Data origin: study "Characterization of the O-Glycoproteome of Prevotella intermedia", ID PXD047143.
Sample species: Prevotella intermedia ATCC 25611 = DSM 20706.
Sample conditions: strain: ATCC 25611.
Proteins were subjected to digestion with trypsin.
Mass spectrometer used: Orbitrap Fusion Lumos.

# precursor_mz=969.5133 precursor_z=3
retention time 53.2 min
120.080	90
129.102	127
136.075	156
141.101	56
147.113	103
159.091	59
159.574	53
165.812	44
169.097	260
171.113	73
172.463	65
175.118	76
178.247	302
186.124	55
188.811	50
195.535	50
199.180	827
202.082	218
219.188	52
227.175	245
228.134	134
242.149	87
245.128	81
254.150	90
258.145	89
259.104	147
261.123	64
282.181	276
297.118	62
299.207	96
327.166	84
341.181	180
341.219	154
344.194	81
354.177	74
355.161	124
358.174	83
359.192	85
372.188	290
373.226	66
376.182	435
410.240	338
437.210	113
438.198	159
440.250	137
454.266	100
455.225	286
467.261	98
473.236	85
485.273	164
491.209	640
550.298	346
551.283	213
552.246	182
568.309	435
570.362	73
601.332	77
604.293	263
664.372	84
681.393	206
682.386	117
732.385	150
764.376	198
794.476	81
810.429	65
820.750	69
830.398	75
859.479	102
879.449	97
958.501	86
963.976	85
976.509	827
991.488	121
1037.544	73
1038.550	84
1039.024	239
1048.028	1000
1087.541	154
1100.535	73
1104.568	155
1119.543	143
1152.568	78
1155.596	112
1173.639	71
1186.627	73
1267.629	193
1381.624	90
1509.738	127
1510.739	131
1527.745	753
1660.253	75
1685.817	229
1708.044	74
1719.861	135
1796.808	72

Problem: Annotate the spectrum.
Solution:
- imm(F), 120.080
- y1-H2O, 129.102
- imm(Y), 136.075
- internal-PA-CO, 141.101
- y1, 147.113
- internal-PA, 169.097
- internal-GL, 171.113
- a2, 199.180
- internal-NS, 202.082
- b2, 227.175
- internal-IN, 228.134
- internal-LQ, 242.149
- internal-PF, 245.128
- internal-SGL, 258.145
- internal-NSG, 259.104
- internal-PY, 261.123
- internal-IPA, 282.181
- b3, 341.219
- y4-H2O, 358.174
- internal-SGLT, 359.192
- internal-INSG, 372.188
- internal-PFK, 373.226
- y4, 376.182
- b4-H2O, 410.240
- b5-H2O, 467.261
- b5, 485.273
- y5, 491.209
- internal-PYYQ, 552.246
- internal-PALQGT, 568.309
- internal-PFKLN[+0.9840], 601.332
- y6, 604.293
- b7-H2O, 681.393
- y7, 732.385
- y13++, 764.376
- b8-H2O, 794.476
- y8, 879.449
- y9-H2O, 958.501
- y17++, 963.976
- y9, 976.509
- y19-H2O++, 1039.024
- y19++, 1048.028
- y10-NH3, 1087.541
- y10, 1104.568
- y11, 1267.629
- y13-H2O, 1509.738
- y13-H2O isotope, 1510.739
- y13, 1527.745
- y15, 1685.817

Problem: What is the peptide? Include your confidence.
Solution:
  IINSGLTIPALQGTPYYQPFKLN[+0.9840]GGDK	0.99

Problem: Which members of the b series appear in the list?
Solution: b2, b3 and b5.

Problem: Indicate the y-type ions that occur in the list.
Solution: y1, y4, y5, y6, y7, y8, y9, y10, y11, y13, y15, y17 and y19.